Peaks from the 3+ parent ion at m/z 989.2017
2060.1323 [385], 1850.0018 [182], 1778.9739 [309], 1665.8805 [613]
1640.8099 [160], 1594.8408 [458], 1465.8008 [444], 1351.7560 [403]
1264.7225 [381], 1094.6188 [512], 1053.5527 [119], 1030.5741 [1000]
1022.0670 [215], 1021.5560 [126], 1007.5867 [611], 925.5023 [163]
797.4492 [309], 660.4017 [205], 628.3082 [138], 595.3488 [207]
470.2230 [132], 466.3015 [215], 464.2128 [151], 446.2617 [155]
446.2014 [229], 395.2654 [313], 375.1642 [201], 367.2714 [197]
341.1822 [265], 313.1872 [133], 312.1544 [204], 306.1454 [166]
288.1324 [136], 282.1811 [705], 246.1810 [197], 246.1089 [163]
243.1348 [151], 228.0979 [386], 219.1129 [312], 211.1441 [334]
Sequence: AFSSALESIPLALAENSGLSPIHTLAEVK
P(correct): 0.99
Modifications: none; Calculated mass: 2964.5808 Da; Precursor mass error: +0.8 ppm; Bonds covered: 16 of 28; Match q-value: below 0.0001; Source protein: T-complex protein 1 subunit epsilon (DPMN_078867, A0A9D3YRZ6); Position in protein: 450-478
Fragment ions: [(211.1441, "internal IP"), (219.1129, "b2"), (228.0979, "internal SSA-H2O"), (243.1348, "internal LE"), (246.1089, "internal SSA"), (246.1810, "y2"), (282.1811, "internal PLA"), (288.1324, "b3-H2O"), (306.1454, "b3"), (375.1642, "b4-H2O"), (395.2654, "internal IPLA"), (446.2014, "b5-H2O"), (446.2617, "y4"), (464.2128, "b5"), (466.3015, "internal PLALA"), (595.3488, "y11-H2O 2+"), (797.4492, "y7"), (925.5023, "y18 2+"), (1007.5867, "y9"), (1022.0670, "y20-NH3 2+"), (1030.5741, "y20 2+"), (1094.6188, "y10"), (1264.7225, "y12"), (1351.7560, "y13"), (1465.8008, "y14"), (1594.8408, "y15"), (1665.8805, "y16"), (1778.9739, "y17"), (1850.0018, "y18"), (2060.1323, "y20")]

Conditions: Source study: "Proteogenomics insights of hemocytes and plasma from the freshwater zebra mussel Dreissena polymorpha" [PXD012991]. The material is from Dreissena polymorpha. The proteins underwent trypsin digestion. The peptides were measured on Q Exactive.